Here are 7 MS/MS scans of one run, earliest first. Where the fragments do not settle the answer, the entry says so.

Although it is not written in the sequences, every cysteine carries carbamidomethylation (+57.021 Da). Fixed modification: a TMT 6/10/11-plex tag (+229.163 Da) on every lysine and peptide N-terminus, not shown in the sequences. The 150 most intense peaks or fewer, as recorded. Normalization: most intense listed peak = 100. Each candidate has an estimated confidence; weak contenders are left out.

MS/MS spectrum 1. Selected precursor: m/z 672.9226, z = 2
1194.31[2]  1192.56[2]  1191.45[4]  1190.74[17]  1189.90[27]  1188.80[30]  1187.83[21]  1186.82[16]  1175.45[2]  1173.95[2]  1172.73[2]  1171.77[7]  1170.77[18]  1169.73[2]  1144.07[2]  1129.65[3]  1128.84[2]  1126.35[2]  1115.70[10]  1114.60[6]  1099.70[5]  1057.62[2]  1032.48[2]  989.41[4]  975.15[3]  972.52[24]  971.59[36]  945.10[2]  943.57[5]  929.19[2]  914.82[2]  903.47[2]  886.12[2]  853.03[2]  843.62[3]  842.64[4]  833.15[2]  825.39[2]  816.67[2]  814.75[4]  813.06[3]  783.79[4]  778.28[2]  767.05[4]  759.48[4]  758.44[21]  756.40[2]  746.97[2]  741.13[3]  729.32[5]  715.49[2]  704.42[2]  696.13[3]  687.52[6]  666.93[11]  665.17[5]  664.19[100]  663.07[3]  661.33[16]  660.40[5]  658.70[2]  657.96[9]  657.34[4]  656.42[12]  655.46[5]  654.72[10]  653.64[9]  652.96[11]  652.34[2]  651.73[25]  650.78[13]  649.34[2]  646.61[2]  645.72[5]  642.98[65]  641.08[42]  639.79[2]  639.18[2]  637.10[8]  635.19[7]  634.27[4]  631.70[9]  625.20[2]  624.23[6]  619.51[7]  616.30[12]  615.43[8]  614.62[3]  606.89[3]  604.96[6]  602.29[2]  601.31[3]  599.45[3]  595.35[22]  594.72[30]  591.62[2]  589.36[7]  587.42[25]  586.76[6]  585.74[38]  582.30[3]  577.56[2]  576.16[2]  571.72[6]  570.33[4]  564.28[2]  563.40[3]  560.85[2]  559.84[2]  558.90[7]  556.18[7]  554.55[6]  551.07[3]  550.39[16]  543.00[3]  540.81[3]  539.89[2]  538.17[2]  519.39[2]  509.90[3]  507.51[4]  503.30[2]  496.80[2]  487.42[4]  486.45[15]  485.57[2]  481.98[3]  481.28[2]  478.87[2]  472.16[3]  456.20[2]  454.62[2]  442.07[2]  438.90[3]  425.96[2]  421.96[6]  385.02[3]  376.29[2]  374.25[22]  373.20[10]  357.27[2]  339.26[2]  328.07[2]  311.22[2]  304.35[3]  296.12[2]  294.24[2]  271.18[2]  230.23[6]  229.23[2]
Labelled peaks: y3 +QAR (374.25) | y4 +E (503.30) | y5 +L (616.30) | y7 +AA (758.44) | b1 +K (587.42) | b4 +AAL (842.64) | b5 +E (971.59) | b5^2+ (486.45) | b6 +Q (1099.70) | b6^2+ (550.39) | b7 +A (1170.77) | b7^2+ (585.74) | prec-H2O^2+ (664.19) | y7 M+1 (759.48) | b5 M+1 (972.52) | b7 M+1 (1171.77)
Proposed peptide: KAALEQAR
How sure: 85%
Precursor mass error: +1.2 ppm | Backbone bonds with an ion: 6 of 7 | Organism: Paratrimastix pyriformis | Neutral mass: 1343.831 Da | Residues the ladder does not order: none

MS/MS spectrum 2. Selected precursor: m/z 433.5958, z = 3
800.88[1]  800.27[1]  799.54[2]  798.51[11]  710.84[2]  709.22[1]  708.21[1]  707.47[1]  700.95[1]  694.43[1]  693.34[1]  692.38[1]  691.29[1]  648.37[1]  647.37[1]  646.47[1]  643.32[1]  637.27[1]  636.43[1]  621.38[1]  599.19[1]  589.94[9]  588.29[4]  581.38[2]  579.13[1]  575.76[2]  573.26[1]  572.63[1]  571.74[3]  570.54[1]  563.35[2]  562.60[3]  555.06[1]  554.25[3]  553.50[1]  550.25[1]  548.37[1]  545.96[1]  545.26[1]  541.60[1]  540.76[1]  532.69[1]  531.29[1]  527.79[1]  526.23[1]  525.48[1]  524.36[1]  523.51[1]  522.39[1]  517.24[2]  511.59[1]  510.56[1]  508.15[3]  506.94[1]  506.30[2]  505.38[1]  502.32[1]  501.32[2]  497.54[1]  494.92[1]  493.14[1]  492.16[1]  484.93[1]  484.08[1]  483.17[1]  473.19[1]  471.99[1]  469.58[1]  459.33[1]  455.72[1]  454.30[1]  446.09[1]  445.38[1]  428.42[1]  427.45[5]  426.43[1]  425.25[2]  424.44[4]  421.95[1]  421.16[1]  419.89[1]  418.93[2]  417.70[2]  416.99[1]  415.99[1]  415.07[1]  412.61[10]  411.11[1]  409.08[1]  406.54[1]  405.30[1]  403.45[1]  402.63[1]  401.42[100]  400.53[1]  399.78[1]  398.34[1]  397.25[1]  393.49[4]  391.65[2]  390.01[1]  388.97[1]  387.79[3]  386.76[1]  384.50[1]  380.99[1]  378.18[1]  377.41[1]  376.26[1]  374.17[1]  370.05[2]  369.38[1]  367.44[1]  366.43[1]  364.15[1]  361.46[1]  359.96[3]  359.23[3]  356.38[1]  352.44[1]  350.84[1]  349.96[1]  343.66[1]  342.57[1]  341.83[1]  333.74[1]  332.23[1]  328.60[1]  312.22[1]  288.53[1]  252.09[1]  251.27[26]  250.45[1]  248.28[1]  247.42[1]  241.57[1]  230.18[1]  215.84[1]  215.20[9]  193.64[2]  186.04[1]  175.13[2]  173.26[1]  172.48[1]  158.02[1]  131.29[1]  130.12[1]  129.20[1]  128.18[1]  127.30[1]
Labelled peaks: y1 +R (175.13) | y5 (517.24) | y6 +A (588.29) | y8 +PI (798.51) | b1^2+ +R (193.64) | b2^2+ +D (251.27) | b6^2+ (427.45) | y8 M+1 (799.54)
Proposed peptide: RDPIAAGTLR
How sure: 75%
Neutral mass: 1297.766 Da

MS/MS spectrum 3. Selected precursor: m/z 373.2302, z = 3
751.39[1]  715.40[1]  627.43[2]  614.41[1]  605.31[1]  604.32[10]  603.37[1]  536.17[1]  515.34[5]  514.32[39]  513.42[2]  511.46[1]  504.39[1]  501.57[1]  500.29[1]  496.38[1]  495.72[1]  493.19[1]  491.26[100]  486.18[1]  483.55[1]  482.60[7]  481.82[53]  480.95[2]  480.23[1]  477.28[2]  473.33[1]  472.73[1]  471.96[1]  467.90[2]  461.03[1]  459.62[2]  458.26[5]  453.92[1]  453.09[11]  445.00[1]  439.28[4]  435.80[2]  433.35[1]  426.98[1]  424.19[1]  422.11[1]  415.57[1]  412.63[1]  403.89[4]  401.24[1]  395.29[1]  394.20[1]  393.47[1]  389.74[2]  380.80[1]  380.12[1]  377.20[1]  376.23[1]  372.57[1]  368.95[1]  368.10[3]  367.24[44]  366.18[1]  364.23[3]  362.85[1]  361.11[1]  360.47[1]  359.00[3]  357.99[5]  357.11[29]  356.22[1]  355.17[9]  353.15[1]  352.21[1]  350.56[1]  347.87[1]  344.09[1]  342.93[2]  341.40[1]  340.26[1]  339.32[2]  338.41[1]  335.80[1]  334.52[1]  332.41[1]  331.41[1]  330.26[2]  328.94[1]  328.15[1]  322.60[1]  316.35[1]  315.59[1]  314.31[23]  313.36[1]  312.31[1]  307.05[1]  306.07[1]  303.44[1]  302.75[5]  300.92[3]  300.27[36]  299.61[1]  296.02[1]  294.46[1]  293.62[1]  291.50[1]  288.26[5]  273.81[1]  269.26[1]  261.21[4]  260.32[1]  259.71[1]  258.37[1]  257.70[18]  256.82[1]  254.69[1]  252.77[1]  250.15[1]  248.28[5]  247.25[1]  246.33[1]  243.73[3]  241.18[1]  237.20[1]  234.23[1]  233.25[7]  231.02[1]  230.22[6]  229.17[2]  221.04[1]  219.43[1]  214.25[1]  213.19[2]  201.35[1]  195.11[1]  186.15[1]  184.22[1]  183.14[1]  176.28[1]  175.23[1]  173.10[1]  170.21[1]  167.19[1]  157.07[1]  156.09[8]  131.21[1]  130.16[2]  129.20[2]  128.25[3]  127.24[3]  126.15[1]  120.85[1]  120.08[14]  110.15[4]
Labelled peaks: -
Proposed peptide: not identified
Neutral mass: 1116.669 Da

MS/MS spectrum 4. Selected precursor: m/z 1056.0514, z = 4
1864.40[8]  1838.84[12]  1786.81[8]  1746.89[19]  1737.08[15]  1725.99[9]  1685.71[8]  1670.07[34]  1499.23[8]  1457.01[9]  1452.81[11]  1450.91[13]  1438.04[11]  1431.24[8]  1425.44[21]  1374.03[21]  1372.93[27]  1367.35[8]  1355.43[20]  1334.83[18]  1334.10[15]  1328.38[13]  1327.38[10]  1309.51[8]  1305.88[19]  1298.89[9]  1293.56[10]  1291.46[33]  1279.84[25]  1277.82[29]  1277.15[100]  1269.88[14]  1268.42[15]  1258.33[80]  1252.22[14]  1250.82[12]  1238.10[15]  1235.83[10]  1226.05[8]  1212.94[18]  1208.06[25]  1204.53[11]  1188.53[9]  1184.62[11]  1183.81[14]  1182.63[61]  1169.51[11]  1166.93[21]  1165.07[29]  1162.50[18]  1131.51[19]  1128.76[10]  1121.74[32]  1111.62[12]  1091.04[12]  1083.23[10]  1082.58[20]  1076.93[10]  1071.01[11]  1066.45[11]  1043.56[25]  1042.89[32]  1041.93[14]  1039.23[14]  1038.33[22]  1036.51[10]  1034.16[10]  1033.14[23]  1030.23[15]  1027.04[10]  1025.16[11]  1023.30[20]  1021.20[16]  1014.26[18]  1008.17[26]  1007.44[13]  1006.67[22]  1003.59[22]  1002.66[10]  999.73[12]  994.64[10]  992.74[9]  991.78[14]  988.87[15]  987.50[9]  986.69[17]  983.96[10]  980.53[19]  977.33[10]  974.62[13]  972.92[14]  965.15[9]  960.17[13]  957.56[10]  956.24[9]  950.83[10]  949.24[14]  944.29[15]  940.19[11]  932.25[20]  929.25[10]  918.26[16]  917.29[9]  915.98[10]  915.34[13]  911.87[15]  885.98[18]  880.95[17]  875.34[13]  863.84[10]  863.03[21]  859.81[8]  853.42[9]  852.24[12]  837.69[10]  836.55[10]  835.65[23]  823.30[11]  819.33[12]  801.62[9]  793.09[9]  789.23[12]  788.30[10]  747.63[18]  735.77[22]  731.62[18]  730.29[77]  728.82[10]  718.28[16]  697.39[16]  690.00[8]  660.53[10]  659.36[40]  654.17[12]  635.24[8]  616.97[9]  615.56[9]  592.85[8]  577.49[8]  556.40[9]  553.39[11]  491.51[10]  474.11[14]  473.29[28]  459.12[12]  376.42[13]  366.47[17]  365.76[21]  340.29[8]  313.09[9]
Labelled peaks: y1 +K (376.42) | y4 +PPC (730.29) | y8 (1269.88) | y21^2+ (1277.15) | y24^2+ +PLS (1425.44) | b9 (1212.94) | b10 +C (1372.93) | b13 +PLS (1670.07) | b10 M+1 (1374.03)
Proposed peptide: VWLDTAPVTCPLSPPSAPIATVTSFNYYNVPPCK
How sure: 80%
Neutral mass: 4220.176 Da

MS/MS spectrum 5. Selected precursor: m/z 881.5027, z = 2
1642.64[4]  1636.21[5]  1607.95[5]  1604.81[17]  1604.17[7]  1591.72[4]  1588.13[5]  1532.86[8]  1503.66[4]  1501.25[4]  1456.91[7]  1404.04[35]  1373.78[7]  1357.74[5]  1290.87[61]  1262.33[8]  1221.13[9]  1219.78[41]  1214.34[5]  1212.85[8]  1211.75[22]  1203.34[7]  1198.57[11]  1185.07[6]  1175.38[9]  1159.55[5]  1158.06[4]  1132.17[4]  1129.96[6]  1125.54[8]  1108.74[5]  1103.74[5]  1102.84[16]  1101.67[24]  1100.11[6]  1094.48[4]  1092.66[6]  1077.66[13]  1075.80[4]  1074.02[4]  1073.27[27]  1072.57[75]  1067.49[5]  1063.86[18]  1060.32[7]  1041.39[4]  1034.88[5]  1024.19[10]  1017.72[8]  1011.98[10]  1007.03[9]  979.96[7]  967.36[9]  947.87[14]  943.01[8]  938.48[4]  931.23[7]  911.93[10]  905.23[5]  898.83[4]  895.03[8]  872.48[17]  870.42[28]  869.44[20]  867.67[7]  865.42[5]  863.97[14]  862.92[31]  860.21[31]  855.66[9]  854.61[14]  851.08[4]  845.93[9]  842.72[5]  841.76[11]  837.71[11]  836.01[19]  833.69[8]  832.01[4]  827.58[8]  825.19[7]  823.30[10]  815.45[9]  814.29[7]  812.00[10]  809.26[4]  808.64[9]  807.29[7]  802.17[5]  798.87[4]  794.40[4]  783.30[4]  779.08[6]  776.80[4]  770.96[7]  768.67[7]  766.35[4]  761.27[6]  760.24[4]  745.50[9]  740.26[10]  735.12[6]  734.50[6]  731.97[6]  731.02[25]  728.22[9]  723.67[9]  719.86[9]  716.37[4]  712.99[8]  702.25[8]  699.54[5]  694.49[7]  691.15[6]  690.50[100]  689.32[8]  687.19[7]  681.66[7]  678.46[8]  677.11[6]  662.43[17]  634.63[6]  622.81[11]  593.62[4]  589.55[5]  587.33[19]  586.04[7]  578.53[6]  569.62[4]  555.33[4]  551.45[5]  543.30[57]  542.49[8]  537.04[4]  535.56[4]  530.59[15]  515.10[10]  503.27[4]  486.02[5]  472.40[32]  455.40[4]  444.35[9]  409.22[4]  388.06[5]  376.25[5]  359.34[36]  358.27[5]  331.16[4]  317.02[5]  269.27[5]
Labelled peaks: y5 (589.55) | y7 +IL (815.45) | y9 +PC (1072.57) | y10 +F (1219.78) | y11 +A (1290.87) | y12 +I (1404.04) | b1 +E (359.34) | b2 +I (472.40) | b3 +A (543.30) | b4 +F (690.50) | b10 (1357.74) | b11 +V (1456.91) | a2 (444.35) | a4 (662.43) | prec-H2O^2+ (872.48)
Proposed peptide: EIAFPCILAIVMR
How sure: 85%
Precursor mass error: +1.4 ppm | Backbone bonds with an ion: 8 of 12 | Organism: Paratrimastix pyriformis | Neutral mass: 1760.991 Da | Residues the ladder does not order: P5-C6, A9-I10, M12-R13

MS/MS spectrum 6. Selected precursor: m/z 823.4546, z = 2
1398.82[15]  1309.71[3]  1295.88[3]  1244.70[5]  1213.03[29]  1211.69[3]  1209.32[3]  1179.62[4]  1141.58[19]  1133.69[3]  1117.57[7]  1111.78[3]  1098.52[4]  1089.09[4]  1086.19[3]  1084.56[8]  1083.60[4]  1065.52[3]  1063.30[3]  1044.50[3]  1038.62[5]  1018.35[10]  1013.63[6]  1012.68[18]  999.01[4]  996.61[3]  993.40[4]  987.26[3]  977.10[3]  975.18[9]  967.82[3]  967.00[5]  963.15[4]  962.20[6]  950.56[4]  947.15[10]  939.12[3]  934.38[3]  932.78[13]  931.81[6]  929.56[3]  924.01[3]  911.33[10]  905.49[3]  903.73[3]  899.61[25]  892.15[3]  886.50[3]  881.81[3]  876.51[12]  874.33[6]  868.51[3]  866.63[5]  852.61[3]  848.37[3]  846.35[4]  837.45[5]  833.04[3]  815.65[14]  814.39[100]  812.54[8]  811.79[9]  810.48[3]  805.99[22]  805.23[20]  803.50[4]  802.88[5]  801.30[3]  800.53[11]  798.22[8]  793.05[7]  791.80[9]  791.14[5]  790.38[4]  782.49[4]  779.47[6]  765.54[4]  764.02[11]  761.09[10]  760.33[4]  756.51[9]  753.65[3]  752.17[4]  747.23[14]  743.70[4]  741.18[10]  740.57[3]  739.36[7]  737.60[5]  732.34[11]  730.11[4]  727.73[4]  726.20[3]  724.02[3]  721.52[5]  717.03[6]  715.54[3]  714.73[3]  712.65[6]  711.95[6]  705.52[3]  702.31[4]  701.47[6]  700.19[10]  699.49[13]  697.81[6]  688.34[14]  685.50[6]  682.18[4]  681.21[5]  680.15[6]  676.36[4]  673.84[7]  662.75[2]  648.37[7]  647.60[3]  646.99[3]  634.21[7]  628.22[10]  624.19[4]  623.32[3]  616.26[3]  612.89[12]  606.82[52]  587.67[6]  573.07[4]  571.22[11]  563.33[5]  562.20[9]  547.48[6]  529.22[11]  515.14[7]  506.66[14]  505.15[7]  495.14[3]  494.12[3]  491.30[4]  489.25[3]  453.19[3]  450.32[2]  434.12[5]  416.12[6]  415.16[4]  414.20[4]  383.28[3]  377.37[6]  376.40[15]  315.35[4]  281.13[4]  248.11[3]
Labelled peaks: -
Proposed peptide: unidentified
Neutral mass: 1644.895 Da

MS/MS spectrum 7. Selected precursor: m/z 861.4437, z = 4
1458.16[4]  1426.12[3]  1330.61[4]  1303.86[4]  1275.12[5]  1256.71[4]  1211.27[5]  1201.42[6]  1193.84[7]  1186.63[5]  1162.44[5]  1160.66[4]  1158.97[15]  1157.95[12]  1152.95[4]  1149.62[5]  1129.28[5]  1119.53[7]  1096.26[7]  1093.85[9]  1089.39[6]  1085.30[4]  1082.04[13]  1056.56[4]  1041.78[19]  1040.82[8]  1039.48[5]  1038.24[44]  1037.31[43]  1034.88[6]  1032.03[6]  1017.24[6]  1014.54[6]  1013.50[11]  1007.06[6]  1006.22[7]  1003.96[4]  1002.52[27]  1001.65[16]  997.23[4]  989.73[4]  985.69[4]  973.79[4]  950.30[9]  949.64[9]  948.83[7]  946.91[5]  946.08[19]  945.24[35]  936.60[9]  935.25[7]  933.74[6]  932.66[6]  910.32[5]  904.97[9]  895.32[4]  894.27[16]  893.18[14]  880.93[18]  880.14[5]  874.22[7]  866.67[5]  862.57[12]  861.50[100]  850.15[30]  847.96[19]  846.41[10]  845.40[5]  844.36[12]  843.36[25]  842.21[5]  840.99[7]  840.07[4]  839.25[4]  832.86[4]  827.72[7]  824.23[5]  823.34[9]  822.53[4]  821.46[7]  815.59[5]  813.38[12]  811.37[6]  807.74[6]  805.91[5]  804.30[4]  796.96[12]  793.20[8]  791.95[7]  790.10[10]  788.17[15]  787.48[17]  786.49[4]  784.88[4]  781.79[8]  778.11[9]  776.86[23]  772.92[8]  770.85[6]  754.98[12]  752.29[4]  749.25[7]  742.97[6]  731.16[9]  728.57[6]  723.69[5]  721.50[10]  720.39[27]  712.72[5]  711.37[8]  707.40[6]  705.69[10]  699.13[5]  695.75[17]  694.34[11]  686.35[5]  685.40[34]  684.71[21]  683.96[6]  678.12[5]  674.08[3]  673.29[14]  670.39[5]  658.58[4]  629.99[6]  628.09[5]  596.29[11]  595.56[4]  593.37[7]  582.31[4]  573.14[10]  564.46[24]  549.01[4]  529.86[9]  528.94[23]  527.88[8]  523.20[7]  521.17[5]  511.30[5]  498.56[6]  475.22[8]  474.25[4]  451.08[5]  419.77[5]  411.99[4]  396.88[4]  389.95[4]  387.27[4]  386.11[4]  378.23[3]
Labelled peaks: -
Proposed peptide: none found
Neutral mass: 3441.746 Da

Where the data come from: The sample originates from Paratrimastix pyriformis. Recorded for this sample: material: cells; tmt channels: differential centrifugation subcellular fractions (LOPIT). Protein cleavage by trypsin. The measurements used Orbitrap Fusion as the mass spectrometer and CID for fragmentation. Expect fragment mass errors of up to 0.5 m/z.